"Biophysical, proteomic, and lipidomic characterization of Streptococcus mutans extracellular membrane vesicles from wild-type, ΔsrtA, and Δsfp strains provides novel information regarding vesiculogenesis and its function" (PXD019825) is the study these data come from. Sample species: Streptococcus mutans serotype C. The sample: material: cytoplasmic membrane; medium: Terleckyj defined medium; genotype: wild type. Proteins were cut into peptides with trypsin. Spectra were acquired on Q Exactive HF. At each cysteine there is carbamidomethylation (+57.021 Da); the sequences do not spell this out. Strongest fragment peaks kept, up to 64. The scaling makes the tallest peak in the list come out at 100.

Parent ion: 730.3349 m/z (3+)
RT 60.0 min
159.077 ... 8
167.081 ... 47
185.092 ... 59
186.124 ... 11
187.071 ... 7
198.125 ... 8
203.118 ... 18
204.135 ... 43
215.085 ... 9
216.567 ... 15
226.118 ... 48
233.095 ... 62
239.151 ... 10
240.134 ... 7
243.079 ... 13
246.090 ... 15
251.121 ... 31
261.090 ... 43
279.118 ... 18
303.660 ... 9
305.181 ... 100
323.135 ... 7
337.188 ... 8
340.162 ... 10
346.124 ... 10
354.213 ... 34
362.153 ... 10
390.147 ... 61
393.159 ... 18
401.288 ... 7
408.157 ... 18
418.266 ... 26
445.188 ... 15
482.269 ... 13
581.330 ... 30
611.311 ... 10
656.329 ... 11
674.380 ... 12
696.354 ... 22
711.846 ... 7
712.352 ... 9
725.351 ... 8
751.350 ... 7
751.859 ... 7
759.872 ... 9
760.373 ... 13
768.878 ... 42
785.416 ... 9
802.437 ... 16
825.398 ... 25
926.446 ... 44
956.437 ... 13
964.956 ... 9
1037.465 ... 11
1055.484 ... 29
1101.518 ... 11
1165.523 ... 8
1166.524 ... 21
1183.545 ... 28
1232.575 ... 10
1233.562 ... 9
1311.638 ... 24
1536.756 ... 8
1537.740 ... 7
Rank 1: EMFMNPQKQETEDYITGK
Match confidence: near certain, 99%
Next best: nothing close
Mods: none
Chemical formula: C94H145N23O33S2
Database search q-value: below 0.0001
Protein: Phosphate import ATP-binding protein PstB 1 (pstB1, Q8DU24)
Protein's organism: Streptococcus mutans
Measured neutral mass: 2187.983 Da
Residues the ladder does not order: E1-M2, M4-N5, P6-Q7, G17-K18
Peak identities:
  159.077 int(TG)
  186.124 y2-H2O
  198.125 int(PQ-CO)
  204.135 y2
  226.118 int(PQ)
  233.095 a2
  243.079 b2-H2O
  246.090 int(MN)
  251.121 int(MF-CO)
  261.090 b2
  279.118 int(MF)
  305.181 y3
  340.162 int(NPQ)
  346.124 int(TED)
  354.213 int(PQK)
  390.147 b3-H2O
  393.159 int(FMN)
  408.157 b3
  418.266 y4
  482.269 int(PQKQ)
  581.330 y5
  611.311 int(PQKQE)
  656.329 y11++
  696.354 y6
  711.846 y12-NH3++
  712.352 y12-NH3++ M+1
  759.872 y13-H2O++
  760.373 y13-NH3++
  768.878 y13++
  825.398 y7
  926.446 y8
  956.437 y16-NH3++
  964.956 y16++
  1037.465 y9-H2O
  1055.484 y9
  1165.523 y10-H2O
  1166.524 y10-NH3
  1183.545 y10
  1311.638 y11
  1536.756 y13